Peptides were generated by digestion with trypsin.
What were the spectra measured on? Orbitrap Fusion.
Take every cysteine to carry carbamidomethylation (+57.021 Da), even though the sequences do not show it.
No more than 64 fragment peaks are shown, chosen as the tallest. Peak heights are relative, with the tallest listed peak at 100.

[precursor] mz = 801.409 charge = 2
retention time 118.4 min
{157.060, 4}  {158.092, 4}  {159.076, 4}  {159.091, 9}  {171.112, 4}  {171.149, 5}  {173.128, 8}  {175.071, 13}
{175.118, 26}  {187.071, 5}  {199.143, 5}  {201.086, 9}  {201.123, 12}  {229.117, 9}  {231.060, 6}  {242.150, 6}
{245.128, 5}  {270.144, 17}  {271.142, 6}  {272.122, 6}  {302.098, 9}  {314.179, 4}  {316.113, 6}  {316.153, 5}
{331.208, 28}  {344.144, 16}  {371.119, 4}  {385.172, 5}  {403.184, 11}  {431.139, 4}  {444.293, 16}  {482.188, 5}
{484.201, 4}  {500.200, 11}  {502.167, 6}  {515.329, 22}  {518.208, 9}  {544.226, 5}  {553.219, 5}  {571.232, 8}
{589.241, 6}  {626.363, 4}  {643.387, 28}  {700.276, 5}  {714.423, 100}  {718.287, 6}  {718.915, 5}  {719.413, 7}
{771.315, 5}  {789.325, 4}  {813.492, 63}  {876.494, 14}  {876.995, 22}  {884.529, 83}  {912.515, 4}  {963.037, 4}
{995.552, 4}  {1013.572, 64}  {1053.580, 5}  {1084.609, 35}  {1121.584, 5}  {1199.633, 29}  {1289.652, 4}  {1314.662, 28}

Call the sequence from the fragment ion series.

The precursor at m/z 801.409, charge 2+, has a neutral mass of 1600.803 Da.

y ladder from the C-terminus, baseline water + proton = 19.018:
y1 175.118: +156.100 = R
y ion 331.208: +156.090 = a gap that could be R, or G + V
y ion 444.293: +113.085 = L/I
y ion 515.329: +71.036 = A
y ion 643.387: +128.058 = Q
y ion 714.423: +71.036 = A
y ion 813.492: +99.069 = V
y ion 884.529: +71.037 = A
y ion 1013.572: +129.043 = E
y ion 1084.609: +71.037 = A
y ion 1199.633: +115.024 = D
y ion 1314.662: +115.029 = D
The last y ion falls 287.15 short of MH+, which corresponds to a gap that could be M + R

b series read N-terminus first; origin at a proton (1.007):
b2 175.071: +174.064 = a mass that would fit S + S
b4 403.184: +228.113 = a gap that could be D + L/I, or E + V, or M + P
b5 518.208: +115.024 = D
b6 589.241: +71.033 = A
b7 718.287: +129.046 = E
b8 789.325: +71.038 = A

The complement of y 1314.662 lies 113.09 from b 175.071: L/I

Sequence with mass gaps: [174.064]LDDAEAVAQAL[156.090]R. L = Leu or Ile.

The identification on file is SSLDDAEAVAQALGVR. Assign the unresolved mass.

The gap of 174.064 is SS, calculated 174.064.
The gap of 156.090 is GV, calculated 156.090.
The peptide's calculated mass is 1600.806 Da.

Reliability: 99%
Fragment ions: y1 = 175.118, y3 = 331.208, y4 = 444.293, y5 = 515.329, y6 = 643.387, y7 = 714.423, y8 = 813.492, y9 = 884.529, y10 = 1013.572, y11 = 1084.609, y12 = 1199.633, y13 = 1314.662, b2 = 175.071, b4 = 403.184, b5 = 518.208, b6 = 589.241, b7 = 718.287, b8 = 789.325, y1-NH3 = 158.092, y3-NH3 = 314.179, y6-NH3 = 626.363, y10-H2O = 995.552, b2-H2O = 157.060, b3-H2O = 270.144, b4-H2O = 385.172, b5-H2O = 500.200, b6-H2O = 571.232, b7-H2O = 700.276, b8-H2O = 771.315, internal-DA-CO = 159.076, internal-AV = 171.112, internal-SL-CO = 173.128, internal-DA = 187.071, internal-AE = 201.086, internal-SL = 201.123, internal-LD = 229.117, internal-DD = 231.060, internal-AVA = 242.150, internal-AQA = 271.142, internal-AEA = 272.122, internal-DDA = 302.098, internal-DAE = 316.113, internal-LDD = 344.144, internal-DDAE = 431.139